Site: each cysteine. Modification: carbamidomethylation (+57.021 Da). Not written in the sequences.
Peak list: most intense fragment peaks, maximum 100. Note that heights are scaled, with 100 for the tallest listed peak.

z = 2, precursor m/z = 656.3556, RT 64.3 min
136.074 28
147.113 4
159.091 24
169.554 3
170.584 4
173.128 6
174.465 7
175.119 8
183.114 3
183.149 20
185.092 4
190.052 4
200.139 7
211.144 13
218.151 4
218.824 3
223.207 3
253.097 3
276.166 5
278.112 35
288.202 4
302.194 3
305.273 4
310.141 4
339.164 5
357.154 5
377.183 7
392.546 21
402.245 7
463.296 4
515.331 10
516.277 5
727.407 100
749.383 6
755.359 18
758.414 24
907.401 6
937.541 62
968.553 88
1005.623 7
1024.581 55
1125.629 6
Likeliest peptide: WTSPIPDNLLR
Conf.: very strong
Error: -1.2 ppm
Backbone bonds with an ion: 7 of 10
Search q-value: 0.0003
From protein: Synapse-associated protein, putative (G4M0F8)
Location: 150-160
Residues whose order the peaks leave open: P4-I5, P6-D7, N8-L9
Fragment assignments:
- 159.091: imm(W)
- 175.119: y1
- 183.149: int PI-28
- 185.092: int SP
- 211.144: int PI
- 288.202: y2
- 357.154: b3-18
- 515.331: y4
- 727.407: y6
- 937.541: y8
- 1024.581: y9
- 1125.629: y10

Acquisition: The sample under study is from Schistosoma mansoni. Digestion was done with trypsin. The peptides were measured on Q Exactive HF.